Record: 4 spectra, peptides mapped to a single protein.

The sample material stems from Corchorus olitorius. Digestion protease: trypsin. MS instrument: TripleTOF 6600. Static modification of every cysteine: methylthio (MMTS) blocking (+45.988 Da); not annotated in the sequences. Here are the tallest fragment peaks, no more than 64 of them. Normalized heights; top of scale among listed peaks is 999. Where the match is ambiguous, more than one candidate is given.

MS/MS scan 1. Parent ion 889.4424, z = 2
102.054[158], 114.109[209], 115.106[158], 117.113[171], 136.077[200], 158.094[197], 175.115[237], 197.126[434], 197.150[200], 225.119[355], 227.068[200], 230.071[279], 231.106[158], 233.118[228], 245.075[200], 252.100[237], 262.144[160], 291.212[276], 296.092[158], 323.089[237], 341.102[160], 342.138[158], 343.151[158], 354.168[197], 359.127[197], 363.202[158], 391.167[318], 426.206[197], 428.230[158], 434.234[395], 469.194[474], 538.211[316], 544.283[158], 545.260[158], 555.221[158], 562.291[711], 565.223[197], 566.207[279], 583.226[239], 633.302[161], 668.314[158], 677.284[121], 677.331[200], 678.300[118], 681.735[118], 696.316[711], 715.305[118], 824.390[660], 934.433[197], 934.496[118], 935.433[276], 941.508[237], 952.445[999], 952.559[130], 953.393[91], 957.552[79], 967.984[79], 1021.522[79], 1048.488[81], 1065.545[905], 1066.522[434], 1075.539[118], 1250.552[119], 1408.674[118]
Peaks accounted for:
- 175.115: y1
- 262.144: y2
- 363.202: y3
- 434.234: y4
- 562.291: y5
- 677.331: y6
- 824.390: y7
- 952.445: y8
- 1065.545: y9
- 158.094: y1-NH3
- 544.283: y5-H2O
- 545.260: y5-NH3
- 934.433: y8-H2O
- 935.433: y8-NH3
- 1048.488: y9-NH3
- 225.119: b2-NH3
- 354.168: b3-NH3
- 469.194: b4-NH3
- 583.226: b5-NH3
- 696.316: b6-NH3
- 227.068: ED-H2O internal
- 245.075: ED internal
- 102.054: E immonium
First choice: QIEDNLLQFDQATSR
ID confidence: high
Close rivals: -

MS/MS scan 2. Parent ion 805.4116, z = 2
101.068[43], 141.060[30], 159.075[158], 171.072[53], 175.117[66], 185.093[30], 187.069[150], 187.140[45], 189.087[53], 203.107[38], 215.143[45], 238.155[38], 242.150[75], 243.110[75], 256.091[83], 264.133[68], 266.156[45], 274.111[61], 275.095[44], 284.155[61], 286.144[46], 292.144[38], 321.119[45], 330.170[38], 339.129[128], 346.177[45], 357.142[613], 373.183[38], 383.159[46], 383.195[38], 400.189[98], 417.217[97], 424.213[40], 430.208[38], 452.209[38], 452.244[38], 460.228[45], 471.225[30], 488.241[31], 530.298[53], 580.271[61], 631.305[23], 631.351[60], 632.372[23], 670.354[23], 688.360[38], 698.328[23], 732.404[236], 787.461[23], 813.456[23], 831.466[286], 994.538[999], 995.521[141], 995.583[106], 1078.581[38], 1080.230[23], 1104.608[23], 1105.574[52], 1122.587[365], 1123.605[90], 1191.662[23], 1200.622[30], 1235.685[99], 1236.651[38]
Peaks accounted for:
- 175.117: y1
- 417.217: y3
- 530.298: y4
- 631.351: y5
- 732.404: y6
- 831.466: y7
- 994.538: y8
- 1122.587: y9
- 1235.685: y10
- 187.069: b2
- 274.111: b3
- 488.241: b5
- 286.144: y2-NH3
- 400.189: y3-NH3
- 813.456: y7-H2O
- 1104.608: y9-H2O
- 1105.574: y9-NH3
- 256.091: b3-H2O
- 357.142: b4-H2O
- 159.075: a2
- 171.072: ST-H2O internal
- 187.140: TL-CO internal
- 189.087: ST internal
- 215.143: TL internal
- 242.150: LQ internal
- 243.110: NQ internal
- 101.068: Q immonium
- 1123.605: y9 M+1
First choice: DASTLQYVTTINQR
ID confidence: high
Close rivals: -

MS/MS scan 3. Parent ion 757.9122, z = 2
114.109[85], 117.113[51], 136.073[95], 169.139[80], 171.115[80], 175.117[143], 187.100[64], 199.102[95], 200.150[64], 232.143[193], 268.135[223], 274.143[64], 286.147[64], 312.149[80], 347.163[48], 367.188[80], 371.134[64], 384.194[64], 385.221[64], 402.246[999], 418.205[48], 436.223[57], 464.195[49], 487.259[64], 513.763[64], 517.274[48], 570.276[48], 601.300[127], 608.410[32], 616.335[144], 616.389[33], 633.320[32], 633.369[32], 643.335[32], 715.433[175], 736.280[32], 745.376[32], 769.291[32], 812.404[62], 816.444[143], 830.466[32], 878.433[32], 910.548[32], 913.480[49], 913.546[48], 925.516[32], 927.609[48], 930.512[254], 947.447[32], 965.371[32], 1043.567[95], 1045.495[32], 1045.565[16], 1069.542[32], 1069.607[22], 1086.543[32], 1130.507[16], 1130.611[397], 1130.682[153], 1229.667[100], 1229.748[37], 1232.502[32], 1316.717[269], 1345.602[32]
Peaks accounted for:
- 175.117: y1
- 232.143: y2
- 402.246: y4
- 517.274: y5
- 616.335: y6
- 715.433: y7
- 816.444: y8
- 930.512: y9
- 1043.567: y10
- 1130.611: y11
- 1229.667: y12
- 1316.717: y13
- 199.102: b2
- 286.147: b3
- 385.221: b4
- 913.480: y9-NH3
- 513.763: y10-NH3++
- 268.135: b3-H2O
- 367.188: b4-H2O
- 171.115: a2
- 274.143: SVS internal
First choice: TPSVSINTVVDLGGR
ID confidence: high
Close rivals: -

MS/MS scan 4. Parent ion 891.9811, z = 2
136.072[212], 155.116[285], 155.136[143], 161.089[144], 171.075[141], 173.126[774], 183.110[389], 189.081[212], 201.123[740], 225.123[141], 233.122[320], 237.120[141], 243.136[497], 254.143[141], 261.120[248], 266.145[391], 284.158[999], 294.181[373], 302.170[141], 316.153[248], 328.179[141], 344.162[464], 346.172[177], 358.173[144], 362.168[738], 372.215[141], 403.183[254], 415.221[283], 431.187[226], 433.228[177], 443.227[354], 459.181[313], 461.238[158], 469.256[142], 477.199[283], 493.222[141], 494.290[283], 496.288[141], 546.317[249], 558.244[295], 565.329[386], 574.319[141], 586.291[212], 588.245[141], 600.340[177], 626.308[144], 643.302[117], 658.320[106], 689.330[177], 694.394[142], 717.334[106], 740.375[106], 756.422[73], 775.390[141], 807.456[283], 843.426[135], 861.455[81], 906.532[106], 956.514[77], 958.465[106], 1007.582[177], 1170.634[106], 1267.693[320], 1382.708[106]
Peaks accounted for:
- 294.181: y2
- 494.290: y4
- 565.329: y5
- 694.394: y6
- 807.456: y7
- 906.532: y8
- 1007.582: y9
- 1170.634: y10
- 1267.693: y11
- 1382.708: y12
- 201.123: b2
- 302.170: b3
- 183.110: b2-H2O
- 284.158: b3-H2O
- 958.465: b9-H2O
- 173.126: a2
- 316.153: TVD internal
- 344.162: PYT-H2O internal
- 362.168: PYT internal
- 403.183: STVD internal
- 461.238: PYTV internal
- 477.199: DPYT internal
- 574.319: PYTVL internal
First choice: ISTVDPYTVLEASIFK
ID confidence: high
Close rivals: -

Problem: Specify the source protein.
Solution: Peptidase A1 (COLO4_09120, A0A1R3KD84).

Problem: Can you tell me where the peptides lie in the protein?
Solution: DASTLQYVTTINQR (38-51), TPSVSINTVVDLGGR (52-66), ISTVDPYTVLEASIFK (292-307), QIEDNLLQFDQATSR (400-414).

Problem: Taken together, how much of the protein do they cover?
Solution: The sequence coverage is 60 of 437 residues, equal to 14%.